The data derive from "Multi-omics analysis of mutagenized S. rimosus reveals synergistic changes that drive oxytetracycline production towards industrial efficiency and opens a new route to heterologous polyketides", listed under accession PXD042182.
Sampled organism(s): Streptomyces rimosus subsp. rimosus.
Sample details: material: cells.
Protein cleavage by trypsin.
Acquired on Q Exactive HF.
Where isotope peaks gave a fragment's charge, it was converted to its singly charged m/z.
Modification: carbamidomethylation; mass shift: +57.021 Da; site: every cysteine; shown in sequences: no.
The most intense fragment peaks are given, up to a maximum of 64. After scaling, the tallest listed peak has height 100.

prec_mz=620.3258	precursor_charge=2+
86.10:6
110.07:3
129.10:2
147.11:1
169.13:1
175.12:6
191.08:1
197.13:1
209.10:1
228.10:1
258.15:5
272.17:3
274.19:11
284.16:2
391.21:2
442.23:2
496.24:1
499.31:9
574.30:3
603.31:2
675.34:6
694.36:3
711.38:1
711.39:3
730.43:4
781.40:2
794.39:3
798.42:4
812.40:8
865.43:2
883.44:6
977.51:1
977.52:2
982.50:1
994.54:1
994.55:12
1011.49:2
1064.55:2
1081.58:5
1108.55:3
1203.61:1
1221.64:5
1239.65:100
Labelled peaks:
| m/z | ion |
|---|---|
| 175.12 | y1 |
| 272.17 | y2 |
| 499.31 | y4 |
| 711.39 | y6 |
| 798.42 | y7 |
| 994.55 | y9 |
| 1081.58 | y10 |
| 442.23 | b5 |
| 694.36 | y6-NH3 |
| 781.40 | y7-NH3 |
| 977.52 | y9-NH3 |
| 1064.55 | y10-NH3 |
| 228.10 | b3-H2O |
| 1239.65 | p |
| 284.16 | int(SPV) |
| 496.24 | int(PVSPD) |
Candidates, best first:
  GTSPVSPDARPR 0.99
Mods: none
Elemental formula: C51H86N18O18
Intensity explained: 65%
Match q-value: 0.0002
Source protein: Guanylate kinase (gmk, A0ABY3ZAW0)
Neutral mass: 1238.637 Da